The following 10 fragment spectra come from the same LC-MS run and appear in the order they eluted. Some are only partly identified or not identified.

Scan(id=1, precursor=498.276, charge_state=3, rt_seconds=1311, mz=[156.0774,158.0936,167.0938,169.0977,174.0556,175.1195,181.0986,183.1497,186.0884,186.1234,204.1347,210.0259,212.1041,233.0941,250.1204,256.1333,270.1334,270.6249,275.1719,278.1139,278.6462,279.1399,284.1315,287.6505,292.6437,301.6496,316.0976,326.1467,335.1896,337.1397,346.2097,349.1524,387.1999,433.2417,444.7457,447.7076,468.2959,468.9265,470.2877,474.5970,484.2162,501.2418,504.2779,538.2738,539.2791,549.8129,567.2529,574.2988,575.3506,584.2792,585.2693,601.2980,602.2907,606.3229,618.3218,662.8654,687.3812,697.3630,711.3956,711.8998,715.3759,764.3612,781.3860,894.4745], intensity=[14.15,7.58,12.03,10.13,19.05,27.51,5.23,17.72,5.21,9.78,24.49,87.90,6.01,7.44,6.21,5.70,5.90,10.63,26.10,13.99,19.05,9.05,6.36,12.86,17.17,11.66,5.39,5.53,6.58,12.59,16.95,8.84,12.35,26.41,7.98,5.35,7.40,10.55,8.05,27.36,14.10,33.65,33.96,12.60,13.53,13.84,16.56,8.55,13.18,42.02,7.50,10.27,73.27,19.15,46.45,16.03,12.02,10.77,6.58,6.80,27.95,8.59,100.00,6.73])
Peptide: APLD(-18.01)KPTTPGKNSGK
Conf.: outside chance
Runners-up: APLDKPTTPGKNS(-18.01)GK (outside chance); APLDKPTT(-18.01)PGKNSGK (outside chance); APLDKPT(-18.01)TPGKNSGK (outside chance)
The site of the modification is ambiguous.
Fragment ions for the leading candidate: [(169.0977, "b2"), (186.1234, "y2-H2O"), (204.1347, "y2"), (335.1896, "y7-H2O^2"), (387.1999, "y4-H2O"), (474.5970, "y14^3"), (606.3229, "y12^2"), (662.8654, "y13^2"), (687.3812, "y7"), (711.3956, "y14^2"), (711.8998, "y14^2 M+1")]

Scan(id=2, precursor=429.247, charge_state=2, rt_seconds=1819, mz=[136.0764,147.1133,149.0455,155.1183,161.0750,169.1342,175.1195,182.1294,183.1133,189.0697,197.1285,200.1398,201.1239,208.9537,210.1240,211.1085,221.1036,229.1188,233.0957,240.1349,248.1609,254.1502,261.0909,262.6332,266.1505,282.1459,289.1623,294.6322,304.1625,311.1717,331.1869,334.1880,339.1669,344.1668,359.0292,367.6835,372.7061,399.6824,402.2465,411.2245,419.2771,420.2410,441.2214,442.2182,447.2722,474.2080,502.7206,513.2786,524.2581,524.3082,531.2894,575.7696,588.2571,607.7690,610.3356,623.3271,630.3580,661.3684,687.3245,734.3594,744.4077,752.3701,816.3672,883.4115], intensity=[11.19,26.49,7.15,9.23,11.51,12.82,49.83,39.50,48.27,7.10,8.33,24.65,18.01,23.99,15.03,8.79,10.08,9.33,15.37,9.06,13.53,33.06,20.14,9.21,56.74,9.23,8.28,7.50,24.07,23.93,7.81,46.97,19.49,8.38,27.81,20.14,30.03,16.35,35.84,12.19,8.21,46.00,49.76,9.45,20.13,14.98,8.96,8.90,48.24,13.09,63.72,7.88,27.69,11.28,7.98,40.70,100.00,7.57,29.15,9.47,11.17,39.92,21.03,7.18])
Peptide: unassigned

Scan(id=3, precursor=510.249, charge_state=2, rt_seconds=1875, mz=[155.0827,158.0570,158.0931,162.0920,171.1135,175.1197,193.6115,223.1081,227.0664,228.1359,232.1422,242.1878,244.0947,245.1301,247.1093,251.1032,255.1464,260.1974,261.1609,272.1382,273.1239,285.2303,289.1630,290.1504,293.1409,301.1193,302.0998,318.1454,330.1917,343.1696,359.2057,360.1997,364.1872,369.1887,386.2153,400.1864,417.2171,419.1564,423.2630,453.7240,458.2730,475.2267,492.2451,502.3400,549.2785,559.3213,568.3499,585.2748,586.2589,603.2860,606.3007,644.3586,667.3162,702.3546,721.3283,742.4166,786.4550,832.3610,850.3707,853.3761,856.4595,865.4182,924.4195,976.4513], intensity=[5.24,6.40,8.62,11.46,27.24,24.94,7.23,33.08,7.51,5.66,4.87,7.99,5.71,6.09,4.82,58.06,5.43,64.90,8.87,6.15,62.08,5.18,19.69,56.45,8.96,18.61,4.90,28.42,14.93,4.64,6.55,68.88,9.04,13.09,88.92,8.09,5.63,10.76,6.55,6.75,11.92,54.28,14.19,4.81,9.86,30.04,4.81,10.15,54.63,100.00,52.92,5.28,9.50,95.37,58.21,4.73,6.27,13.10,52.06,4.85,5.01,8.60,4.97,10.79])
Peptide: (+26.02)-QYVQDAGGR
Conf.: probable
Runners-up: none close
Modified residues: an acetaldehyde adduct on the N-terminus | Monoisotopic mass: 1018.4832 Da | Protein's organism: Chlamydomonas reinhardtii | Order not fixed by the main ion series: none
Fragment ions: [(155.0827, "b1"), (158.0931, "y1-NH3"), (175.1197, "y1"), (228.1359, "internal-VQ"), (232.1422, "y2"), (244.0947, "internal-QD"), (272.1382, "y3-NH3"), (289.1630, "y3"), (290.1504, "a2"), (293.1409, "y6-H2O^2"), (301.1193, "b2-NH3"), (318.1454, "b2"), (343.1696, "y4-NH3"), (360.1997, "y4"), (400.1864, "b3-NH3"), (417.2171, "b3"), (475.2267, "y5"), (585.2748, "y6-H2O"), (586.2589, "y6-NH3"), (603.2860, "y6"), (702.3546, "y7"), (865.4182, "y8")]

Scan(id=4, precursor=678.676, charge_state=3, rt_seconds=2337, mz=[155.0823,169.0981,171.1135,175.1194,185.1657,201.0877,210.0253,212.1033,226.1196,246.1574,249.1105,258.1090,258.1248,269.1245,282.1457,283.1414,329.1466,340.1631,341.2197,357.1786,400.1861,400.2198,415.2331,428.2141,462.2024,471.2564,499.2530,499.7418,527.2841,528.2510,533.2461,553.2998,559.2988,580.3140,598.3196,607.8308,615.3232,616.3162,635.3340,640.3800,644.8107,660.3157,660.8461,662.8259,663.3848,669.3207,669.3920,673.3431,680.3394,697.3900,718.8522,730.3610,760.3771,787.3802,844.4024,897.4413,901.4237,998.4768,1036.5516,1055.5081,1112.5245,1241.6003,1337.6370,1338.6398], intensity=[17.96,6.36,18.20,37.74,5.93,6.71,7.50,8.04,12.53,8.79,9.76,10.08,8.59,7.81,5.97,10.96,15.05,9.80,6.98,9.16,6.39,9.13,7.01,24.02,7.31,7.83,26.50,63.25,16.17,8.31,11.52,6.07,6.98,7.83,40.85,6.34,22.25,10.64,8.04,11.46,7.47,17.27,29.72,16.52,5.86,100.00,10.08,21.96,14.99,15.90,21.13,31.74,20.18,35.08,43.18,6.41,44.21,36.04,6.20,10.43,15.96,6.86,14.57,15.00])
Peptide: AVGGQ(+0.98)AVVPAAGGGPGGGGGGQQAR
Conf.: probable
Runners-up: none close
Modified residues: deamidation on Q5 | Monoisotopic mass: 2033.0039 Da | Protein's organism: Chlamydomonas reinhardtii | Order not fixed by the main ion series: A1-V2, G3-A11, G14-P15, G21-Q23
Fragment ions: [(171.1135, "b2"), (175.1194, "y1"), (212.1033, "internal-GGP"), (246.1574, "y2"), (258.1090, "internal-GQ(+0.98)A"), (269.1245, "internal-GGGP"), (357.1786, "internal-GQ(+0.98)AV"), (499.7418, "y12^2"), (528.2510, "y13^2"), (559.2988, "y5"), (616.3162, "y6"), (673.3431, "y7"), (730.3610, "y8"), (787.3802, "y9"), (844.4024, "y10"), (998.4768, "y12"), (1036.5516, "b13"), (1055.5081, "y13"), (1112.5245, "y14")]

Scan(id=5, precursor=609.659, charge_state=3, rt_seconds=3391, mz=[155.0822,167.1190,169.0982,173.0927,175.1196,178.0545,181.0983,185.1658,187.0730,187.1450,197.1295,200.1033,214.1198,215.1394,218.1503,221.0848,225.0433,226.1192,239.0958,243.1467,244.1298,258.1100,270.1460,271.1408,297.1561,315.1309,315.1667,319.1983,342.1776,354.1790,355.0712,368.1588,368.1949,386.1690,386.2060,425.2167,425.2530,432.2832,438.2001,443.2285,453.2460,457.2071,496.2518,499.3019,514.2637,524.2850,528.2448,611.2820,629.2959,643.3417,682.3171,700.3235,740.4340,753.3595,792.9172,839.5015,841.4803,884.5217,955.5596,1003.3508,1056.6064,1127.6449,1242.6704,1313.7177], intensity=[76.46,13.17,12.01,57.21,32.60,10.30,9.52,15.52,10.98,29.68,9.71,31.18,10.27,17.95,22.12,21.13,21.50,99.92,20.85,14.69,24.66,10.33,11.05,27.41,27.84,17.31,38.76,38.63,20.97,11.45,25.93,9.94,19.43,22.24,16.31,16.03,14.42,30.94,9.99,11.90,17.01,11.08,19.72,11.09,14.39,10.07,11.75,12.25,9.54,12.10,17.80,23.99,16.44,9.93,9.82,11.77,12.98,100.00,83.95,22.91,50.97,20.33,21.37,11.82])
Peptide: no reliable match

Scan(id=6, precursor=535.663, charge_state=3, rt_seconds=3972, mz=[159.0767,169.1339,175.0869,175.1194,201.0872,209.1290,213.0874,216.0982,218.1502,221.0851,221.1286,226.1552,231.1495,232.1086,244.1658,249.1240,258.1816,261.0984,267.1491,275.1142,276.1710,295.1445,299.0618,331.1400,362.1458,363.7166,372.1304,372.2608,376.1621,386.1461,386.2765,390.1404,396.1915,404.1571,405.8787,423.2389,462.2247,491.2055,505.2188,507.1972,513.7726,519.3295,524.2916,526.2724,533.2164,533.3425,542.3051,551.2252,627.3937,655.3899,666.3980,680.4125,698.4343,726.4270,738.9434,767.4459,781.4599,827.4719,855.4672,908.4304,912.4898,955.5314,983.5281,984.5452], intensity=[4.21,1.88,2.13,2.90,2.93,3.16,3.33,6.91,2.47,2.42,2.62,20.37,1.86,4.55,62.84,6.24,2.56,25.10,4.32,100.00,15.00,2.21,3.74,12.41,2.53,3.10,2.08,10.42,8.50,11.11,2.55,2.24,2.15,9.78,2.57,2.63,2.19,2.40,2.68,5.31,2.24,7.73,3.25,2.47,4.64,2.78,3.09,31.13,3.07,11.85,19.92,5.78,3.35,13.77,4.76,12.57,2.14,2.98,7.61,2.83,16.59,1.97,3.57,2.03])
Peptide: no reliable match

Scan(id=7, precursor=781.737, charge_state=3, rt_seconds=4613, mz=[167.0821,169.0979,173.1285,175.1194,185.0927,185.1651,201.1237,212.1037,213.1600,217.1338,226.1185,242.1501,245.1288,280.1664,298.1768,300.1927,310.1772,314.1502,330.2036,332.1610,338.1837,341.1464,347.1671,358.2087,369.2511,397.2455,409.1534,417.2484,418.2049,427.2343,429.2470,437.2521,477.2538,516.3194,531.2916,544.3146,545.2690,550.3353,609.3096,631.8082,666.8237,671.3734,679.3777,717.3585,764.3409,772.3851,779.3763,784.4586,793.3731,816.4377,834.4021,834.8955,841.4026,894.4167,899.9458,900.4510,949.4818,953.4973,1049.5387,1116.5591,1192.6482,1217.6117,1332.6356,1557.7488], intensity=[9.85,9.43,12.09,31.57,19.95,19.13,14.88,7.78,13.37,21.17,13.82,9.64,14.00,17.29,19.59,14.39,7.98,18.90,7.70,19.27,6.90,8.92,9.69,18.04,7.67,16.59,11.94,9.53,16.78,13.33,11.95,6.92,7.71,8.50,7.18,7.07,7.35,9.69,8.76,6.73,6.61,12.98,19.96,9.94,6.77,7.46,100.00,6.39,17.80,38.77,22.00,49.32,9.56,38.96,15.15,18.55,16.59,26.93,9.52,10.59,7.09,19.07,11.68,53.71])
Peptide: FPSIVLQPQDTYHHEIVYR as its M+1 isotope
Conf.: secure
Runners-up: none close
Modified residues: none | Monoisotopic mass: 2341.1855 Da | Protein's organism: Chlamydomonas reinhardtii | Order not fixed by the main ion series: F1-P2, L6-Q7, P8-Q9
Fragment ions: [(167.0821, "internal-PS-H2O"), (173.1285, "internal-SI-CO"), (175.1194, "y1"), (185.0927, "internal-PS"), (185.1651, "internal-IV-CO"), (201.1237, "internal-SI"), (213.1600, "internal-IV"), (217.1338, "a2"), (226.1185, "internal-QP"), (242.1501, "internal-LQ"), (245.1288, "b2"), (280.1664, "internal-PSI-H2O"), (298.1768, "internal-PSI"), (300.1927, "internal-SIV"), (314.1502, "b3-H2O"), (332.1610, "b3"), (338.1837, "y2"), (341.1464, "internal-PQD"), (397.2455, "internal-PSIV"), (427.2343, "b4-H2O"), (437.2521, "y3"), (477.2538, "y7^2"), (516.3194, "a5"), (544.3146, "b5"), (550.3353, "y4"), (609.3096, "y9^2"), (666.8237, "y10^2"), (679.3777, "y5"), (779.3763, "y12^2"), (816.4377, "y6"), (834.4021, "y13-H2O^2"), (834.8955, "y13-NH3^2"), (899.9458, "y14^2"), (900.4510, "y14^2 M+1"), (949.4818, "y15^2"), (953.4973, "y7"), (1049.5387, "y17^2"), (1116.5591, "y8"), (1217.6117, "y9"), (1332.6356, "y10"), (1557.7488, "y12")]

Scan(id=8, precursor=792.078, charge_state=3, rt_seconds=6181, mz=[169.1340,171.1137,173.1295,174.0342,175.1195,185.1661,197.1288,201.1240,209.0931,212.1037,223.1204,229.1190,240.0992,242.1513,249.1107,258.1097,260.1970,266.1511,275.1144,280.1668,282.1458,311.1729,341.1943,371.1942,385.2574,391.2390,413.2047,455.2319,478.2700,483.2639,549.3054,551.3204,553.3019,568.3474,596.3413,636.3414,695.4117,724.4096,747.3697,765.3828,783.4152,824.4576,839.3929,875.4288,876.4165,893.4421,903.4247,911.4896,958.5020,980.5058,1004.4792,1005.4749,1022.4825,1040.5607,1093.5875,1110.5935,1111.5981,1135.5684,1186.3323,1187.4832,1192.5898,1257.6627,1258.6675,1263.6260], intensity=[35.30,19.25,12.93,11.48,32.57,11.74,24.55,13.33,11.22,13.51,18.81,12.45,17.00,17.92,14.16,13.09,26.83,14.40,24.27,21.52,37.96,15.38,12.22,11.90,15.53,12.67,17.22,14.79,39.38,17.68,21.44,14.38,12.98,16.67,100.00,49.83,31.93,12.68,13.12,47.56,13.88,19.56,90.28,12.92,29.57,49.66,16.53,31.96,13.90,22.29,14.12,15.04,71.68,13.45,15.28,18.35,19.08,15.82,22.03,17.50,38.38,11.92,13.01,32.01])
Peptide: AKITAE(-18.01)VESSIAGLEQESASMLK
Conf.: favoured
Runners-up: AKIT(-18.01)AEVESSIAGLEQESASMLK (outside chance)
The site of the modification is ambiguous.
Protein's organism: Chlamydomonas reinhardtii
Fragment ions for the leading candidate: [(171.1137, "internal-GL"), (173.1295, "internal-SI-CO"), (201.1240, "internal-SI"), (229.1190, "internal-VE"), (240.0992, "internal-EQ-H2O"), (242.1513, "internal-IAG"), (258.1097, "internal-EQ"), (260.1970, "y2"), (266.1511, "y5-H2O^2"), (282.1458, "internal-AE(-18.01)V"), (371.1942, "internal-LEQ"), (391.2390, "y3"), (478.2700, "y4"), (549.3054, "y5"), (568.3474, "a6"), (596.3413, "b6"), (636.3414, "y6"), (695.4117, "b7"), (747.3697, "y7-H2O"), (765.3828, "y7"), (824.4576, "b8"), (875.4288, "y8-H2O"), (876.4165, "y8-NH3"), (893.4421, "y8"), (911.4896, "b9"), (980.5058, "b10-H2O"), (1004.4792, "y9-H2O"), (1005.4749, "y9-H2O M+1"), (1022.4825, "y9"), (1093.5875, "b11-H2O"), (1111.5981, "b11"), (1135.5684, "y10"), (1192.5898, "y11"), (1263.6260, "y12")]

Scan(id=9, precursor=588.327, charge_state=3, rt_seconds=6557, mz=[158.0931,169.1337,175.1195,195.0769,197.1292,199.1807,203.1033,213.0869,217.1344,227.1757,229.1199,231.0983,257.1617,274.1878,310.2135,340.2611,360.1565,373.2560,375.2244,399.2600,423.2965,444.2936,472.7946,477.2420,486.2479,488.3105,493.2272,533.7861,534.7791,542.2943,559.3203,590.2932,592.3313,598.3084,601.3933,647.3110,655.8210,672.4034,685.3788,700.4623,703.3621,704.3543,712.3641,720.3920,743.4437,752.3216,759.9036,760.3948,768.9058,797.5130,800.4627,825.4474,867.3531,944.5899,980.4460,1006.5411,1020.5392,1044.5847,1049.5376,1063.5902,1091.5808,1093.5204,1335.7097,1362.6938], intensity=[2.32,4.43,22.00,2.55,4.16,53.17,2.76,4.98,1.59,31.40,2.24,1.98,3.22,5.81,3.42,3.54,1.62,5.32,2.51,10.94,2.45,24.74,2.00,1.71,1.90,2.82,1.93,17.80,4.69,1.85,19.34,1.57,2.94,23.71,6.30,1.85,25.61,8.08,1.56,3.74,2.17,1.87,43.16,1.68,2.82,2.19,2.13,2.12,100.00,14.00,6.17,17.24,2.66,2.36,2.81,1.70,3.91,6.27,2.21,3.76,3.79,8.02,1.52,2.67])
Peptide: LLLLDEPFGALDAVVR with a sodium ion in place of a proton (+21.982 Da) (unlocalised)
Conf.: probable
Runners-up: none close
Fragment ions: [(158.0931, "y1-NH3"), (175.1195, "y1"), (199.1807, "a2"), (227.1757, "b2"), (229.1199, "internal-LD"), (257.1617, "y2-NH3"), (274.1878, "y2"), (340.2611, "b3"), (373.2560, "y3"), (444.2936, "y4"), (493.2272, "internal-LLDE(+21.98)"), (542.2943, "y5-NH3"), (559.3203, "y5"), (598.3084, "y11^2"), (647.3110, "y12-NH3^2"), (655.8210, "y12^2"), (672.4034, "y6"), (703.3621, "y13-H2O^2"), (712.3641, "y13^2"), (743.4437, "y7"), (759.9036, "y14-H2O^2"), (760.3948, "y14-NH3^2"), (768.9058, "y14^2"), (800.4627, "y8"), (825.4474, "y15^2"), (1020.5392, "b9"), (1044.5847, "y10"), (1091.5808, "b10")]

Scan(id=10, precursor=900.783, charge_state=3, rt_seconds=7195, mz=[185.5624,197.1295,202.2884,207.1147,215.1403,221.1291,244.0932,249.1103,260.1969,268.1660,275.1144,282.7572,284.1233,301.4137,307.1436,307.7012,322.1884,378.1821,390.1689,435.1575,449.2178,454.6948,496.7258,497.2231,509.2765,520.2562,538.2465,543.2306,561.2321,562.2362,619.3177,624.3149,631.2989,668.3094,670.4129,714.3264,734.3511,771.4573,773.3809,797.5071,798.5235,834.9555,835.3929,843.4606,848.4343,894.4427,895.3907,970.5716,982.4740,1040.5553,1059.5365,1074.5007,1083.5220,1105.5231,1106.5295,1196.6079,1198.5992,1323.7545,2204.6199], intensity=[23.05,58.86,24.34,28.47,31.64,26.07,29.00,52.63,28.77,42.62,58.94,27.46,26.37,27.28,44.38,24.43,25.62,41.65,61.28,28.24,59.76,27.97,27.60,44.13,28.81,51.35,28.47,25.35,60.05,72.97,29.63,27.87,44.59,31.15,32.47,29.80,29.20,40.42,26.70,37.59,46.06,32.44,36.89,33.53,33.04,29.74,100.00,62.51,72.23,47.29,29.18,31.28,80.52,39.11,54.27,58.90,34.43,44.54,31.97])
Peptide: M(+15.99)ELVDGAYPLLEGVLTFTDVAAAC(+57.02)K as its M+1 isotope
Conf.: secure
Runners-up: none close
Modified residues: oxidation on M1 and carbamidomethylation on C24 | Monoisotopic mass: 2698.3234 Da | Protein's organism: Chlamydomonas reinhardtii | Order not fixed by the main ion series: M1-L3, V4-Y8, P9-L10, L11-V14, C24-K25
Fragment ions: [(244.0932, "internal-DGA"), (307.1436, "y2"), (378.1821, "y3"), (390.1689, "b3"), (449.2178, "y4"), (520.2562, "y5"), (619.3177, "y6"), (714.3264, "b7-H2O"), (734.3511, "y7"), (835.3929, "y8"), (894.4427, "precursor-H2O^3"), (895.3907, "b8"), (982.4740, "y9"), (1083.5220, "y10"), (1105.5231, "b10"), (1106.5295, "b10 M+1"), (1196.6079, "y11")]

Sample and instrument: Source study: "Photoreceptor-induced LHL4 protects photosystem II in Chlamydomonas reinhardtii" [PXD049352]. This one is from Chlamydomonas reinhardtii. Digestion: trypsin. Instrument used: Orbitrap Exploris 480.